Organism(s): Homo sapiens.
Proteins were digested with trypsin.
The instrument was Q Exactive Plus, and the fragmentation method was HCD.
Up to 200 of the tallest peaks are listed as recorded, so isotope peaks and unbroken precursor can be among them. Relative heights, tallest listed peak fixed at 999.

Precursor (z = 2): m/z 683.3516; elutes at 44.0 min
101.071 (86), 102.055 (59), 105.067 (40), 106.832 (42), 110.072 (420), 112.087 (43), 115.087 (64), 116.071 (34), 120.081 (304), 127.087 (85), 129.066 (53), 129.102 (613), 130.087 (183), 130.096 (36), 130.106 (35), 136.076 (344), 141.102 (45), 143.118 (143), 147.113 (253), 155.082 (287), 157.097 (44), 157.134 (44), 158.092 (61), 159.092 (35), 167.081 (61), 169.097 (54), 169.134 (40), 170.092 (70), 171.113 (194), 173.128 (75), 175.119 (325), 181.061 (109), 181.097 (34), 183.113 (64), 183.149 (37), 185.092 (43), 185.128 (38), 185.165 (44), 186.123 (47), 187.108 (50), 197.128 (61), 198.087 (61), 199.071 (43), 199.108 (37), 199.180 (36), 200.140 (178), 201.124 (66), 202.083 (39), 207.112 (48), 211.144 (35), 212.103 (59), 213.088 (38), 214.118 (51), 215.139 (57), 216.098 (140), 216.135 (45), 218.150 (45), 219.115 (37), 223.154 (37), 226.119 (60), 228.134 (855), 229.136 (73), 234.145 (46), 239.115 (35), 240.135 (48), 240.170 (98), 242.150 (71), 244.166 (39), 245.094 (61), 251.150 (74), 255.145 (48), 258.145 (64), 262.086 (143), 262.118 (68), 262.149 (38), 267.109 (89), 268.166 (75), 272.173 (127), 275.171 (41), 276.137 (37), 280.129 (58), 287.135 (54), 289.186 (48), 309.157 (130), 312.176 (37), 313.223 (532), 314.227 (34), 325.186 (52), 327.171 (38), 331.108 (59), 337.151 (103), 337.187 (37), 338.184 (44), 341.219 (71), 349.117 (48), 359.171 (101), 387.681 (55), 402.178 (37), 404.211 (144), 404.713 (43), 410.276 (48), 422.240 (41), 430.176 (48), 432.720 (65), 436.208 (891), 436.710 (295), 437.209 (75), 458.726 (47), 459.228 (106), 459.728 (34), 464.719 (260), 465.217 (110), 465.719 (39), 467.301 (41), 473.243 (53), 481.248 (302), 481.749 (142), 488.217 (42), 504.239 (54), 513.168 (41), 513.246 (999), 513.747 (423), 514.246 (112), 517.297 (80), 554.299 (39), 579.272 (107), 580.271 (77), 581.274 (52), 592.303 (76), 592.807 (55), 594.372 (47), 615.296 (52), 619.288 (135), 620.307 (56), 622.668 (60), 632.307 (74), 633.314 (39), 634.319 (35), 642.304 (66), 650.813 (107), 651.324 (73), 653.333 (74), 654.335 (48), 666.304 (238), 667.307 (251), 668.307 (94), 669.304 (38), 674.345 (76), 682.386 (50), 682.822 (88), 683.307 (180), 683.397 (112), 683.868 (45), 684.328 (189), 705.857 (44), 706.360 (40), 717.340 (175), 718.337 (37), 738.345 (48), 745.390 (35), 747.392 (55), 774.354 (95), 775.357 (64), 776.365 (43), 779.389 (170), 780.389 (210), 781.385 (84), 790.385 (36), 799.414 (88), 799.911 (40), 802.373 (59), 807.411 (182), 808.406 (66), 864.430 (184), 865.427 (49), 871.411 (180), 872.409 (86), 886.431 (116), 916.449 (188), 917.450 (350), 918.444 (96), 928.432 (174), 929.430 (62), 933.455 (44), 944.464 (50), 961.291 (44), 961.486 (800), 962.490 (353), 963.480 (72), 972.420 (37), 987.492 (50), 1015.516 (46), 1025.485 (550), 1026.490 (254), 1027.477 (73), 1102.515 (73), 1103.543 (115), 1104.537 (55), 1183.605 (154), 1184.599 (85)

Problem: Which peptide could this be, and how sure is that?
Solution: LGGLPGPGPM[Oxidation]SNPR (confident)

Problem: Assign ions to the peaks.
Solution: 175.119 = y1 | 272.173 = y2 | 473.243 = y4 | 717.340 = y6 | 774.354 = y7 | 387.681 = y7^2+ | 871.411 = y8 | 436.208 = y8^2+ | 928.432 = y9 | 464.719 = y9^2+ | 1025.485 = y10 | 513.246 = y10^2+ | 171.113 = b2 | 228.134 = b3 | 341.219 = b4 | 158.092 = y1-17 | 255.145 = y2-17 | 653.333 = y6-64 | 807.411 = y8-64 | 404.211 = y8-64^2+ | 864.430 = y9-64 | 432.720 = y9-64^2+ | 961.486 = y10-64 | 481.248 = y10-64^2+ | 504.239 = y10-18^2+ | 143.118 = a2 | 200.140 = a3 | 313.223 = a4 | 674.345 = parent-18^2+ | 212.103 = internal GPG | 268.166 = internal GLP | 309.157 = internal PGPG | 325.186 = internal GGLP | 112.087 = imm. R-17 | 229.136 = b3 M+1 | 314.227 = a4 M+1 | 404.713 = y8-64^2+ M+1 | 436.710 = y8^2+ M+1 | 437.209 = y8^2+ M+2 | 465.217 = y9^2+ M+1 | 465.719 = y9^2+ M+2 | 481.749 = y10-64^2+ M+1 | 513.747 = y10^2+ M+1 | 514.246 = y10^2+ M+2 | 654.335 = y6-64 M+1 | 775.357 = y7 M+1 | 776.365 = y7 M+2 | 865.427 = y9-64 M+1 | 872.409 = y8 M+1 | 929.430 = y9 M+1 | 962.490 = y10-64 M+1 | 1026.490 = y10 M+1
Looks chimeric with: NM[Oxidation]SVHLSPC[Carbamidomethyl]FR (2+), giving 262.086 = b2 | 349.117 = b3 | 579.272 = y4 | 666.304 = y5 | 779.389 = y6 | 916.449 = y7 | 1015.516 = y8